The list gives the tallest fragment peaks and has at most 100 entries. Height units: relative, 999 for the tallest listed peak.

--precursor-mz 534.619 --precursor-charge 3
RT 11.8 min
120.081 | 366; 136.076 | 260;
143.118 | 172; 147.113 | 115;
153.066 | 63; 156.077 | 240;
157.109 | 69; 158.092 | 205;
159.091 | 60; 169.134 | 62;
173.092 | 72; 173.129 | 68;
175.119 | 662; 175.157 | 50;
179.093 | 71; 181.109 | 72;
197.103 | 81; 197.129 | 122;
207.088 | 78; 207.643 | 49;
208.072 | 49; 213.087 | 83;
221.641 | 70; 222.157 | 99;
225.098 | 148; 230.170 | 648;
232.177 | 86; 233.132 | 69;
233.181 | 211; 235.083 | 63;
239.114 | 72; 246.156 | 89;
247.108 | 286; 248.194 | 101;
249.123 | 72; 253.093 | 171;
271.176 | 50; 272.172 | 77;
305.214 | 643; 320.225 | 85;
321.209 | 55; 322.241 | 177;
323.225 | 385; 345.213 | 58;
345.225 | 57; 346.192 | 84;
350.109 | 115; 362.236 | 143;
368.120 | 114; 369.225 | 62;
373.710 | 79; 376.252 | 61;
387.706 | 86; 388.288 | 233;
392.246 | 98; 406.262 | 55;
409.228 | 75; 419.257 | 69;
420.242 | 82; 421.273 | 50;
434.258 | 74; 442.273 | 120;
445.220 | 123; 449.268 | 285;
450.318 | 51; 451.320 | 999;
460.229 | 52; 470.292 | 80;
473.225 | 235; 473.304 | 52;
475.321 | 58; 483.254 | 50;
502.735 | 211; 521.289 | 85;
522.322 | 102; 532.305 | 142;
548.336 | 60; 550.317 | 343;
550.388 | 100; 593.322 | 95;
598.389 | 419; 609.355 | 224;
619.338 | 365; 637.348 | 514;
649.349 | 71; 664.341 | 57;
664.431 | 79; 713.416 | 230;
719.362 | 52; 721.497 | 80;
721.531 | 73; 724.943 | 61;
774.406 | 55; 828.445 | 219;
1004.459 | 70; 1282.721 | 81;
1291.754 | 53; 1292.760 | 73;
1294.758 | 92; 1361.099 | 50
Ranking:
  (+304.21)-GSTSHDDFK(+304.21)	near certain, 99%
Modified residues: a TMTpro tag on the N-terminus and a TMTpro tag on K9; Molecular formula: C57[13C]14H110N14[15N]4O23; Calculated monoisotopic mass: 1600.8342 Da; Backbone bonds with an ion: 8 of 8; From protein: Kinesin-like protein KIF21B (Kif21b, F1M5N7); Species: Rattus norvegicus; Precursor neutral mass: 1600.835 Da
What each peak is: 120.081 immonium F | 305.214 tag ion | 362.236 b1 | 368.120 internal-HDD | 387.706 b5(2+) | 421.273 a2 | 445.220 b6(2+) | 449.268 b2 | 451.320 y1 | 483.254 y5(2+) | 502.735 b7(2+) | 522.322 a3 | 532.305 b3-H2O | 550.317 b3 | 598.389 y2 | 609.355 a4 | 619.338 b4-H2O | 637.348 b4 | 713.416 y3 | 774.406 b5 | 828.445 y4 | 1004.459 b7

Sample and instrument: This one is from Rattus norvegicus. Experimental condition: material: whole brain. Protein cleavage by trypsin. Spectra were recorded on Orbitrap Fusion using HCD fragmentation.